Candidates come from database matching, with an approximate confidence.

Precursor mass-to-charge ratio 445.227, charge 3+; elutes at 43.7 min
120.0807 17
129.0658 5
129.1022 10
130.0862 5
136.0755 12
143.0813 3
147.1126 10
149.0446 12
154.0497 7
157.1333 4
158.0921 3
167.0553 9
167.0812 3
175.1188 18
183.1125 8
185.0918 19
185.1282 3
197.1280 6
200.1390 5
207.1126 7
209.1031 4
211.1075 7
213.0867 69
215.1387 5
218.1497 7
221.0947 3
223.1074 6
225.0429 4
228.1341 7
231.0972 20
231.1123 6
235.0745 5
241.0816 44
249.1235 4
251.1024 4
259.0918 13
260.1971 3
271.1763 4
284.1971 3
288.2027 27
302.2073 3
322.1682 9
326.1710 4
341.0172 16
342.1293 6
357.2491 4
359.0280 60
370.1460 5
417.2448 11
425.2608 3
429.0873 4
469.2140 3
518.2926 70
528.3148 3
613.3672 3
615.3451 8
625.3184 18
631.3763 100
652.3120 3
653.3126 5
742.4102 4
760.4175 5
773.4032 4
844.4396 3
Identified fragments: y1 175.12; y2 288.20; y3 425.26; y6 773.40; y7 844.44; b2 235.07; y1-NH3 158.09; y2-NH3 271.18; immonium Y 136.08
Assignment: SM(+15.99)IAAAGYQHIR (0.90)
Formula: C57H92N18O17S | Monoisotopic mass: 1332.6609 Da | Taxon: Homo sapiens | Residues the ladder does not order: S1-M2, I3-A5, G7-Q9

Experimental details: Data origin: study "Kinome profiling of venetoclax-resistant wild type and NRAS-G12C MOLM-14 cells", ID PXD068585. Sample from Homo sapiens. Digest: trypsin. Instrument used: Q Exactive HF. Fragmentation used: HCD.